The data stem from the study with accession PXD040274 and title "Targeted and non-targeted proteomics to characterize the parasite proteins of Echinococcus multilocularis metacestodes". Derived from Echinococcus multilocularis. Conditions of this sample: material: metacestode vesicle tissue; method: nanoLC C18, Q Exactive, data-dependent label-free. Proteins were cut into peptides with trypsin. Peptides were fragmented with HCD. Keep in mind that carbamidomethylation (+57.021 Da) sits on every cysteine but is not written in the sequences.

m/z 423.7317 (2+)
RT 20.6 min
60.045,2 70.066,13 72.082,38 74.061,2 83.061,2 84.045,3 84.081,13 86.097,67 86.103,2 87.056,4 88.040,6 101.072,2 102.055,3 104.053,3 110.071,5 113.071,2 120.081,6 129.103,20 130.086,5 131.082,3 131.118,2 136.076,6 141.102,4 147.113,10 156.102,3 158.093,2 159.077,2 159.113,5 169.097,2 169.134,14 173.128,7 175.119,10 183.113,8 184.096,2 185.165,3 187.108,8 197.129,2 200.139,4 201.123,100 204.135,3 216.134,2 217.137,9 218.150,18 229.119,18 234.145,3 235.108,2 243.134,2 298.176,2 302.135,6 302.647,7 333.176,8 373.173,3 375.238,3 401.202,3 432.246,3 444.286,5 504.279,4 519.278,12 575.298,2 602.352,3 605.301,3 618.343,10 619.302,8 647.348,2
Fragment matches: 147.113 = y1 +K; 218.150 = y2 +A; 333.176 = y3 +D; 432.246 = y4 +V; 519.278 = y5 +S; 618.343 = y6 +V; 229.119 = b2 +DL; 129.103 = y1-H2O; 130.086 = y1-NH3; 200.139 = y2-H2O; 88.040 = a1; 201.123 = a2; 159.113 = int VS-CO; 169.097 = int VS-H2O; 187.108 = int VS; 302.135 = int SVD; 373.173 = int SVDA; 401.202 = int VSVD; 60.045 = immonium S; 72.082 = immonium V; 84.081 = immonium K-NH3; 86.097 = immonium L/I
Best candidate: DLVSVDAK
P(correct): 99%
Mods: none; Calculated mass: 845.4494 Da; Error: -0.7 ppm; Intensity explained: 67%; Cleavages seen: 6 of 7; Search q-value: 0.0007; Neutral mass: 845.449 Da